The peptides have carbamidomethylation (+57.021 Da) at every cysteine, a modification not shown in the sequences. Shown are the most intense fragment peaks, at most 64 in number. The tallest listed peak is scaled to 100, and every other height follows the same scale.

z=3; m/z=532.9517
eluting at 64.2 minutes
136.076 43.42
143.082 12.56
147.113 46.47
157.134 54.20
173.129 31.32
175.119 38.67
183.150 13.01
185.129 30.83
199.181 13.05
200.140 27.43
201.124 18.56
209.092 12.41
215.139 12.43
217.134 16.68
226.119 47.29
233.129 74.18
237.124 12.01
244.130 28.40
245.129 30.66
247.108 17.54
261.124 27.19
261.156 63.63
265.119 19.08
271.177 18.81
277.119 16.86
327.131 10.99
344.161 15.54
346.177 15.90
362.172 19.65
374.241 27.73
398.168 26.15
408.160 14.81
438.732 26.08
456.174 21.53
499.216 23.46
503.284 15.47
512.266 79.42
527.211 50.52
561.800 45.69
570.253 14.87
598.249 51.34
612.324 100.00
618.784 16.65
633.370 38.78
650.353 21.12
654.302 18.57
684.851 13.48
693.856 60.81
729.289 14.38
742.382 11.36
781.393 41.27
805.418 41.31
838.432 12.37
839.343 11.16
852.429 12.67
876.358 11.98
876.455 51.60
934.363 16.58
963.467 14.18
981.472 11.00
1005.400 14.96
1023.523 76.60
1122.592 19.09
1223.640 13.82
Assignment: IPYTVFAGDK[Methyl]NTTR, 85%
Modified residues: methylation on K10
Chemical formula: C72H113N19O22
Calculated monoisotopic mass: 1595.8308 Da
Precursor mass error: +1.6 ppm
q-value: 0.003
Taxon: Fusobacterium nucleatum
Fragment annotation: y1 at 175.119, y5 at 633.370, y7 at 805.418, y8 at 876.455, y8²⁺ at 438.732, y9 at 1023.523, y9²⁺ at 512.266, y10 at 1122.592, y10²⁺ at 561.800, y11 at 1223.640, y11²⁺ at 612.324, y12²⁺ at 693.856, y13²⁺ at 742.382, y12-H2O²⁺ at 684.851, a2 at 183.150, internal-PYT-H2O at 344.161, internal-PYT at 362.172, imm Y at 136.076

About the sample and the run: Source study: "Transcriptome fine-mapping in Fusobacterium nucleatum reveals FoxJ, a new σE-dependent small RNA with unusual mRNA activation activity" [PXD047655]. The sample was prepared from Fusobacterium nucleatum subsp. nucleatum ATCC 23726. Sample details: strain: ATCC 23726; material: cells; genome: NZ_CP028109.1. The enzyme used for digestion was trypsin. Fragmentation: HCD; instrument: Orbitrap Fusion.